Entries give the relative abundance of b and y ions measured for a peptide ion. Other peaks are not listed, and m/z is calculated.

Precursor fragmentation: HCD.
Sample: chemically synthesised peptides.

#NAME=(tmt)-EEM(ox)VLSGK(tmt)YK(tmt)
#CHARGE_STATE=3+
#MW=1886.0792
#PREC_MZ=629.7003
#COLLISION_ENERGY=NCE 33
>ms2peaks
359.213 / 6113 (b1), 376.276 / 5000 (y1)
448.802 / 2221 (y3²⁺), 477.313 / 9999 (y4²⁺)
488.255 / 8334 (b2), 520.829 / 8334 (y5²⁺)
539.339 / 5556 (y2), 577.371 / 6664 (y6²⁺)
626.905 / 8886 (y7²⁺), 635.291 / 2221 (b3)
674.881 / 2778 (b8²⁺), 700.423 / 1666 (y8²⁺)
734.359 / 3332 (b4), 756.413 / 3332 (b9²⁺)
764.944 / 3889 (y9²⁺), 847.443 / 1666 (b5)
1040.651 / 1666 (y5)

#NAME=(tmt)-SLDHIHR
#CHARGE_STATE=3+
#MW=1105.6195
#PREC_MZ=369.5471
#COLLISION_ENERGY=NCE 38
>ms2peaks
156.593 / 300 (y2²⁺), 175.119 / 7997 (y1)
213.135 / 200 (y3²⁺), 281.664 / 600 (y4²⁺)
312.178 / 5200 (y2), 317.202 / 3000 (b1)
341.690 / 500 (b4²⁺), 425.262 / 3601 (y3)
430.286 / 1800 (b2), 545.313 / 9999 (b3)
562.321 / 600 (y4), 677.348 / 200 (y5)
682.372 / 900 (b4)

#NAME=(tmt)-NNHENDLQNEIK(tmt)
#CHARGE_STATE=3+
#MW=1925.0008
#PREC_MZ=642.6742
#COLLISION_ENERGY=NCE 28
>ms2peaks
298.161 / 526 (b3²⁺), 362.682 / 1184 (b4²⁺)
376.276 / 4211 (y1), 419.704 / 1578 (b5²⁺)
430.756 / 395 (y5²⁺), 458.256 / 395 (b2)
477.217 / 9999 (b6²⁺), 489.360 / 4868 (y2)
533.759 / 4472 (b7²⁺), 595.315 / 526 (b3)
597.789 / 6313 (b8²⁺), 618.402 / 2632 (y3)
654.810 / 2236 (b9²⁺), 719.331 / 4343 (b10²⁺)
724.358 / 789 (b4), 732.445 / 5527 (y4)
775.873 / 789 (b11²⁺), 860.504 / 1974 (y5)
953.427 / 789 (b6), 973.588 / 658 (y6)
1066.511 / 1053 (b7), 1088.615 / 395 (y7)
1194.570 / 263 (b8)

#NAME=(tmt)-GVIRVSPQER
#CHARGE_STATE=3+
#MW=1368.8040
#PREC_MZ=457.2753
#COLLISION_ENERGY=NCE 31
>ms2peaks
175.119 / 9999 (y1), 265.140 / 2300 (y4²⁺)
287.192 / 1300 (b1), 304.162 / 900 (y2)
308.656 / 400 (y5²⁺), 328.226 / 4299 (b4²⁺)
377.760 / 1000 (b5²⁺), 386.260 / 8500 (b2)
421.276 / 6498 (b6²⁺), 432.220 / 1200 (y3)
436.241 / 300 (y7²⁺)

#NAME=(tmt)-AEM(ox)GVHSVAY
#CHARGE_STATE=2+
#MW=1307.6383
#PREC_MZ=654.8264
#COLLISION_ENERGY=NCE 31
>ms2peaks
182.081 / 300 (y1), 253.118 / 800 (y2)
301.207 / 200 (b1), 430.250 / 500 (b2)
435.721 / 8998 (b6²⁺), 479.237 / 9999 (b7²⁺)
528.771 / 2099 (b8²⁺), 564.289 / 2600 (b9²⁺)
576.278 / 500 (y5), 577.285 / 300 (b3)
634.307 / 800 (b4), 733.375 / 2700 (b5)
870.434 / 400 (b6)

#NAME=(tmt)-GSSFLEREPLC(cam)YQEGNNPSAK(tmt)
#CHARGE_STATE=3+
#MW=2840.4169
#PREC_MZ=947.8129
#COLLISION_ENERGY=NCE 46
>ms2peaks
287.192 / 3401 (b1), 316.202 / 400 (y4²⁺)
374.224 / 3300 (b2), 376.276 / 9999 (y1)
447.313 / 5497 (y2), 461.256 / 6098 (b3)
503.780 / 1200 (b7²⁺), 534.345 / 3501 (y3)
568.301 / 600 (b8²⁺), 608.324 / 8998 (b4)
616.827 / 500 (b9²⁺), 631.398 / 6401 (y4)
673.369 / 500 (b10²⁺), 721.408 / 4599 (b5)
745.441 / 400 (y5), 753.385 / 800 (b11²⁺)
834.916 / 300 (b12²⁺), 850.451 / 3601 (b6)
859.484 / 100 (y6), 898.946 / 300 (b13²⁺)
916.505 / 300 (y7), 963.467 / 500 (b14²⁺)
991.978 / 200 (b15²⁺), 1006.552 / 500 (b7)
1045.548 / 200 (y8), 1048.999 / 200 (b16²⁺)
1135.594 / 300 (b8)